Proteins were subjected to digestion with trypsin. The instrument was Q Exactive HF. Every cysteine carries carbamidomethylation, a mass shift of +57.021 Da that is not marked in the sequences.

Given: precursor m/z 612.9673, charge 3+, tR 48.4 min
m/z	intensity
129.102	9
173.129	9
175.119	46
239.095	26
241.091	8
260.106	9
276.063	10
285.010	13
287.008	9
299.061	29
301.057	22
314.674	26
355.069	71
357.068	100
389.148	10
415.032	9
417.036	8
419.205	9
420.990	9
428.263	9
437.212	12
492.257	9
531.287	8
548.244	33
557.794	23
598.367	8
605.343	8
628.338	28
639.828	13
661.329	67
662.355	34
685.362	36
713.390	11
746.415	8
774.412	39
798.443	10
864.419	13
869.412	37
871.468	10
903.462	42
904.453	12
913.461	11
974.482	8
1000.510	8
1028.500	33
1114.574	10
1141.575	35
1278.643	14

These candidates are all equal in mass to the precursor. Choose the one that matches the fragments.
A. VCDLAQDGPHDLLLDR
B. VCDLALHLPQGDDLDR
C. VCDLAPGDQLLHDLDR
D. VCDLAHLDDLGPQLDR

Choice D (VCDLAHLDDLGPQLDR).

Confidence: high, 99%
Annotated peaks:
y1: 175.119
b2: 260.106
y5^2+: 314.674
CDL internal: 389.148
DLAH internal: 437.212
y4: 531.287
y5: 628.338
y11^2+: 639.828
y6: 685.362
y7: 798.443
y15^2+: 869.412
y9: 1028.500
y10: 1141.575
y11: 1278.643
Likely also present: RFDEILEASDGIM[Oxidation]VAR (3+), giving b3 419.205, y4 492.257, b4 548.244, y5 605.343, b5 661.329, b6 774.412, y8 864.419, b7 903.462